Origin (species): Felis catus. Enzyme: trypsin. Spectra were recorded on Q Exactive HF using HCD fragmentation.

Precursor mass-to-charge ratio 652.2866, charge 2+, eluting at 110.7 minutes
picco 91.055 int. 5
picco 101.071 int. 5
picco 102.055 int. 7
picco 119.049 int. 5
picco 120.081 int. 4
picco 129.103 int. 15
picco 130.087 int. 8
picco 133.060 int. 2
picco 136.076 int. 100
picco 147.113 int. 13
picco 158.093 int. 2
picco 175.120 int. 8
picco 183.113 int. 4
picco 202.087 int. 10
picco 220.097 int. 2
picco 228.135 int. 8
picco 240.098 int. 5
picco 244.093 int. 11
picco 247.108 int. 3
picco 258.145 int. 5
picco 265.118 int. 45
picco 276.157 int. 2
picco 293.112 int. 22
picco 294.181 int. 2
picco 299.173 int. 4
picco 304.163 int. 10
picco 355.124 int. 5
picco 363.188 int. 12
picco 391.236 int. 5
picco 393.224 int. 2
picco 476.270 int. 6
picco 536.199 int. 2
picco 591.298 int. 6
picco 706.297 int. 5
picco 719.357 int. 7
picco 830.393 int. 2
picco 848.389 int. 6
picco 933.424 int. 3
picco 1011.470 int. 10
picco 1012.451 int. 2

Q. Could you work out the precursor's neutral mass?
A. The m/z less the proton mass (1.00728), all multiplied by 2, is 1302.559 Da.

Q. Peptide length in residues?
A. Its length is 10 residues.

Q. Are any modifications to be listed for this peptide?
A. No reportable modification.

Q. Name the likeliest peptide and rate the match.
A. YEYEQDLSEK (prob. 99%)

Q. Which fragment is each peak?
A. y1 at 147.11 | y2 at 276.16 | y3 at 363.19 | y4 at 476.27 | y5 at 591.30 | y6 at 719.36 | y7 at 848.39 | y8 at 1011.47 | b2 at 293.11 | y1-H2O at 129.10 | y1-NH3 at 130.09 | y2-H2O at 258.15 | y7-H2O at 830.39 | a2 at 265.12 | int(QD) at 244.09 | int(YEQD) at 536.20 | immonium Q at 101.07 | immonium E at 102.06 | immonium Y at 136.08